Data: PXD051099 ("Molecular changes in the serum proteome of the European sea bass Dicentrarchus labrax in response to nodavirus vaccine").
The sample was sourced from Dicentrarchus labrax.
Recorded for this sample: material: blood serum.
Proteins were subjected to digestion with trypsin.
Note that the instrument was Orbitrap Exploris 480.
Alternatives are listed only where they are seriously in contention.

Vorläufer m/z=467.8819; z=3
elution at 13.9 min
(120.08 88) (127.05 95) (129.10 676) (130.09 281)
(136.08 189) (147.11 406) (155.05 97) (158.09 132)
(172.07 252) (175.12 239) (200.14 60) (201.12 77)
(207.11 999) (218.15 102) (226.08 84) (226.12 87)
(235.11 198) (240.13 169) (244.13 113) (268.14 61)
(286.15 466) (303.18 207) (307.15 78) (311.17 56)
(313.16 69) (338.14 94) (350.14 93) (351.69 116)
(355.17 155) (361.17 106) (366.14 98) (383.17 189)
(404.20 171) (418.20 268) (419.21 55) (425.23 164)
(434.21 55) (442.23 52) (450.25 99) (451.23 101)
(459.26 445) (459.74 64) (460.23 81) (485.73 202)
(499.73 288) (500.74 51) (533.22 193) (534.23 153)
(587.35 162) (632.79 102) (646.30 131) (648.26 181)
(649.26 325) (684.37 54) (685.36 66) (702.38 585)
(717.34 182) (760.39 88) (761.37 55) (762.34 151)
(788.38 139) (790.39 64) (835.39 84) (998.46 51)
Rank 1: HNRTPDNYPC[Carbamidomethyl]K
P(correct): 99%
Molecular formula: C58H88N20O19S
Theoretical neutral mass: 1400.6255 Da
Error: -1.2 ppm
Share of listed intensity explained: 25%
Bond coverage: 6 of 10
Source protein: Plasminogen (plg, A0A8C4EPU0)
Protein positions: 307-317
Species: Dicentrarchus labrax
Neutral mass: 1400.624 Da
Stretches of unproven order: N2-D6
Peak annotations: 129.10 y1-H2O; 130.09 y1-NH3; 136.08 immonium Y; 147.11 y1; 307.15 y2; 361.17 b6 2+; 404.20 y3; 418.20 b7 2+; 499.73 b8 2+; 632.79 y10 2+; 835.39 b7; 998.46 b8